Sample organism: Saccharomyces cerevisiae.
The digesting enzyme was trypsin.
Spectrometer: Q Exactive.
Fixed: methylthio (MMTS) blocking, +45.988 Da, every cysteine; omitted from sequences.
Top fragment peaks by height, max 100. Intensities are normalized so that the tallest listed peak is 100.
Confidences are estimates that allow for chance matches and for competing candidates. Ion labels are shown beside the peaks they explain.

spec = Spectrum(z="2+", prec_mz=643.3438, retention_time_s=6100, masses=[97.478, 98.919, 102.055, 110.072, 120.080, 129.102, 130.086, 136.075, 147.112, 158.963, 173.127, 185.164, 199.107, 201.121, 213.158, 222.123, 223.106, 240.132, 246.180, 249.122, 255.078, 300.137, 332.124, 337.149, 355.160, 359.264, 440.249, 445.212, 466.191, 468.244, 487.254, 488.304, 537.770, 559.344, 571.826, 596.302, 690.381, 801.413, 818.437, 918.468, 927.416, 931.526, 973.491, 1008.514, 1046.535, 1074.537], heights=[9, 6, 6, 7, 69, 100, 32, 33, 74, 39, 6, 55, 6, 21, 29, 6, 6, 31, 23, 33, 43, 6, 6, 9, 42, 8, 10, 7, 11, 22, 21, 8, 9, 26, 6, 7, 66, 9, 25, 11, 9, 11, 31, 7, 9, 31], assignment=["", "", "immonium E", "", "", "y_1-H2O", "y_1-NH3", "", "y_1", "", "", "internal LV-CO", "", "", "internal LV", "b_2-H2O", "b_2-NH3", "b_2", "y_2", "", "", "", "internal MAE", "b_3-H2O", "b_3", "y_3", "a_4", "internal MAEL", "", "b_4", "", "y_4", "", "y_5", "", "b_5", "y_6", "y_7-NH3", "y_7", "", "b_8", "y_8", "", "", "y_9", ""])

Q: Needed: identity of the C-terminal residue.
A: Lysine (K).

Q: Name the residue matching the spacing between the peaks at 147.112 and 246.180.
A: Gap of 99.068 observed, consistent with residue mass 99.068 for valine (V).

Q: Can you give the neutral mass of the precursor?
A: The value is 1284.673 Da, the product of (m/z − 1.00728) and 2.

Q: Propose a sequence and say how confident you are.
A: [-17.0265]-QKDLQMAELVK
Probability: 0.99

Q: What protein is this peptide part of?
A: Protein SLA2 (SLA2, P33338), residues 525 to 535.

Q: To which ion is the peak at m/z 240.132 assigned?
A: m/z: 240.132 | Ion: b_2 | Description: the first 2 residues (QK), charge 1+

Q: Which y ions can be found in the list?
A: y1, y2, y3, y4, y5, y6, y7, y8 and y9.

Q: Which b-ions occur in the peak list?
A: b2, b3, b4, b5 and b8.